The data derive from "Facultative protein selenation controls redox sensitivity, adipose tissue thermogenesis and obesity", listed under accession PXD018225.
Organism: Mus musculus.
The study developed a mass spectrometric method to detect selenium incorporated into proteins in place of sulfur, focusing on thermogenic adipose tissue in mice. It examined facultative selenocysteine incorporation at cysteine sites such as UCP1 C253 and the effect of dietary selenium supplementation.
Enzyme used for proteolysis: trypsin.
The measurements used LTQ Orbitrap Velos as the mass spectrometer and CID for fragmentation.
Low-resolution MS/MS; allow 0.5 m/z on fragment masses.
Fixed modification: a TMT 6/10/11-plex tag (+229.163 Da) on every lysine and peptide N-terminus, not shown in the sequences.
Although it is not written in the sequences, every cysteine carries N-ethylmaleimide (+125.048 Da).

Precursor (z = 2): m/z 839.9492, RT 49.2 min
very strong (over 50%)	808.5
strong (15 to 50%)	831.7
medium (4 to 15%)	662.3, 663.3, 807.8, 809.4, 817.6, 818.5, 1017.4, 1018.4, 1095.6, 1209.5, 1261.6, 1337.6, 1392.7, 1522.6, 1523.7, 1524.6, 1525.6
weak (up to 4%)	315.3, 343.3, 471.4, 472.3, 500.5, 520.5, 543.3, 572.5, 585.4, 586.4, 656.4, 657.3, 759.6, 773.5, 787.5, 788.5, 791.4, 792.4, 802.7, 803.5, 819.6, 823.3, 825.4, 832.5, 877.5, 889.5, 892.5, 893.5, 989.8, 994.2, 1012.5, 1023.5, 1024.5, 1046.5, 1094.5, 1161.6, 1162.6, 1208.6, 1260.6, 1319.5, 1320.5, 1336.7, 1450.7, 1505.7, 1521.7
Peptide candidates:
1. LQNAMTESGVMLR [0.99]
Formula: C67[13C]4H124N19[15N]O22S2
Protein: Large ribosomal subunit protein uL18m (Mrpl18, Q9CQL5)
Residues: 161-173
Residues the ladder does not order: T6-E7, S8-G9, M11-R13
Peak labels: 315.3 = a1 | 343.3 = b1 | 471.4 = b2 | 585.4 = b3 | 656.4 = b4 | 662.3 = y6 | 787.5 = b5 | 892.5 = y8 | 1017.4 = b7 | 1018.4 = b7 isotope | 1023.5 = y9 | 1161.6 = b9 | 1208.6 = y11 | 1260.6 = b10 | 1336.7 = y12